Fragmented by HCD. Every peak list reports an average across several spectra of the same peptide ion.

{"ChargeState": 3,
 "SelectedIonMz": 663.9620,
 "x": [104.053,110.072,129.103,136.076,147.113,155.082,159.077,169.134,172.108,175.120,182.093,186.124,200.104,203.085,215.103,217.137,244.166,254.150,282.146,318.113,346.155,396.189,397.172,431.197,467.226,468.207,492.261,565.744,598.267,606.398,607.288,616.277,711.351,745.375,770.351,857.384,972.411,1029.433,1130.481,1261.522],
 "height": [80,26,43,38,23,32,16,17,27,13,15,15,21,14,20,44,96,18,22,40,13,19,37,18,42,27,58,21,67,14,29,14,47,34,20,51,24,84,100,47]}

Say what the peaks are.
147.113: y_1 +K, 492.261: y_4 +C(+57.02)GK, 607.288: y_5 +D, 770.351: y_6 +Y, 857.384: y_7 +S, 972.411: y_8 +D, 1029.433: y_9 +G, 1130.481: y_10 +T, 565.744: y_10^2, 1261.522: y_11 +M, 200.104: b_2 +QA, 616.277: b_6, 129.103: y_1-H2O, 182.093: b_2-H2O, 282.146: b_3-NH3, 396.189: b_4-H2O, 397.172: b_4-NH3, 467.226: b_5-H2O, 468.207: b_5-NH3, 598.267: b_6-H2O, 711.351: b_7-H2O, 172.108: a_2, 159.077: int. TG, 186.124: int. GK, 203.085: int. AM, 215.103: int. VD, 318.113: int. DAM, 346.155: int. C(+57.02)GK, 431.197: int. DAML, 104.053: imm(M), 136.076: imm(Y)

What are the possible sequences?
  QAVDAMLMTGDSYDC(+57.02)GKK [0.99]

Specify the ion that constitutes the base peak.
At m/z 1130.481: y_10, corresponding to the last 10 residues (TGDSYDCGKK), charge 1+.

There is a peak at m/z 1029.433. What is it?
m/z 1029.433 corresponds to y_9, i.e. the last 9 residues (GDSYDCGKK), charge 1+.

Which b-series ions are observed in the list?
b2 and b6.